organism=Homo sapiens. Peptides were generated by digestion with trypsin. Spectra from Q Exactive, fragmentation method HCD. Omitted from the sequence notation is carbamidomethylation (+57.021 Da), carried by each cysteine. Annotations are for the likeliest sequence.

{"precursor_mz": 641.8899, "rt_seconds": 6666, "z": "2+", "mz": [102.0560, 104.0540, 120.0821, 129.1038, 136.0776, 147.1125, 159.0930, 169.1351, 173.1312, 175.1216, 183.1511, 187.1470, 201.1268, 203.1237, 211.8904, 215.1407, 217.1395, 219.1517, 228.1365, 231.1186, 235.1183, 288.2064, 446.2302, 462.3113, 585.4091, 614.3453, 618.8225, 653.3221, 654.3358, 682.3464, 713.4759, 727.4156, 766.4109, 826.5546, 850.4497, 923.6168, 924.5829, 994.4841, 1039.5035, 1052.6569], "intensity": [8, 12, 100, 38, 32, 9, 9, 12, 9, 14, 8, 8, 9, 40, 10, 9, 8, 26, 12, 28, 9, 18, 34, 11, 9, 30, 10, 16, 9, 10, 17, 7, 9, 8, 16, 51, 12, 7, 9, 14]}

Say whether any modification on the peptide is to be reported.
No, none.

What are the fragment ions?
y1+ (175.12); y2+ (288.21); y5+ (585.41); y6+ (713.48); y7+ (826.55); y8+ (923.62); y8++ (462.31); y9+ (1052.66); b2+ (231.12); a2+ (203.12); immonium E (102.06); immonium M (104.05)

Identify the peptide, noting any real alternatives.
  MVEPLQAILIR [99%]

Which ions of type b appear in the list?
b2.

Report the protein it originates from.
Cullin-2 (CUL2, Q13617), residues 151 to 161.

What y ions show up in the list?
y1, y2, y5, y6, y7, y8 and y9.

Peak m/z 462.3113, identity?
The peak at m/z 462.3113 is assigned to y8++, which represents the last 8 residues (PLQAILIR), charge 2+.